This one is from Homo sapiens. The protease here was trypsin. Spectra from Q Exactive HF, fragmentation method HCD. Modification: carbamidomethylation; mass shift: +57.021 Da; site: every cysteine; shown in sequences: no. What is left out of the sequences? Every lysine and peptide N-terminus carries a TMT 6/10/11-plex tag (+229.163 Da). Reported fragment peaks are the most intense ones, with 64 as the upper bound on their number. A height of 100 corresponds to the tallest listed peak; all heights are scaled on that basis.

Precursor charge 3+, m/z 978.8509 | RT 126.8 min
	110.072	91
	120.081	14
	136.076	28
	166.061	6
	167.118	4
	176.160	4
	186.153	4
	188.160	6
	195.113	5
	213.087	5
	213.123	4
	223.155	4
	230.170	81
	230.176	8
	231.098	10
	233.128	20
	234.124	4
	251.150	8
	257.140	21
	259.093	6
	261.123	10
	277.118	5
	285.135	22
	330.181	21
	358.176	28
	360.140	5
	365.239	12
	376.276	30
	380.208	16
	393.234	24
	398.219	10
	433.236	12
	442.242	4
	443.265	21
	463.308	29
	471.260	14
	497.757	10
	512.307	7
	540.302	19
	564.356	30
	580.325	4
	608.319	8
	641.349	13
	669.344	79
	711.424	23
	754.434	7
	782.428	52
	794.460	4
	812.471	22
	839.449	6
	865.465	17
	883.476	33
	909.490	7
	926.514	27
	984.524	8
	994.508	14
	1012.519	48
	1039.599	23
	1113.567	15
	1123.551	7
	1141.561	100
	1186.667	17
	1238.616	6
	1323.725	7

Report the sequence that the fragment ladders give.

In neutral form, the 3+ precursor at m/z 978.8509 has a mass of 2933.531 Da.

y series, read from the C-terminus, beginning at water plus a proton (19.018):
y1 376.276: +357.258 = K(+229.16)
y2 463.308: +87.032 = S
y3 564.356: +101.048 = T
y4 711.424: +147.068 = F
y5 812.471: +101.047 = T
y6 926.514: +114.043 = N
y7 1039.599: +113.085 = L/I
y8 1186.667: +147.068 = F
y9 1323.725: +137.058 = H
Spacing between the final y ion and MH+: 1610.81 = an unresolved gap

b-ion ladder, read starting at the N-terminus, from a single proton (1.007):
b1 393.234: +392.227 = Y with the terminal +229.16
b2 540.302: +147.068 = F
b3 669.344: +129.042 = E
b4 782.428: +113.084 = L/I
b5 883.476: +101.048 = T
b6 1012.519: +129.043 = E
b7 1141.561: +129.042 = E
b8 1238.616: +97.055 = P

The complement of y 1323.725 lies 373.20 from b 1238.616: an unresolved gap

Result: YFELTEEP{373.20}HFLNTFTSK, incomplete where a mass is shown. Any L could be I.

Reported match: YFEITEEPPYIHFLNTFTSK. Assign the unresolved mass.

PYI accounts for the 373.20 gap (calc. 373.200).
The peptide's calculated mass is 2933.526 Da.

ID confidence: 99%
Annotation:
1141.561	b7
110.072	immonium H
230.170	tag ion
669.344	b3
782.428	b4
1012.519	b6
883.476	b5
564.356	y3
376.276	y1
463.308	y2
358.176	internal PPY
136.076	immonium Y
926.514	y6
393.234	b1
711.424	y4
1039.599	y7
285.135	internal HF
812.471	y5
257.140	internal HF-CO
233.128	internal PY-CO
540.302	b2
865.465	b5-H2O
1186.667	y8
1113.567	a7
471.260	internal PPYI
120.081	immonium F
994.508	b6-H2O
641.349	a3
365.239	a1
261.123	internal PY
231.098	internal TE
398.219	internal IHF
608.319	internal PPYIH
251.150	internal IH
984.524	a6
1323.725	y9
754.434	a4
1123.551	b7-H2O
512.307	a2
909.490	y6-NH3
259.093	internal EE
1238.616	b8
195.113	internal PP
213.087	internal TE-H2O
360.140	internal TEE
277.118	internal FE
167.118	internal PP-CO
794.460	y5-H2O
223.155	y2-H2O²⁺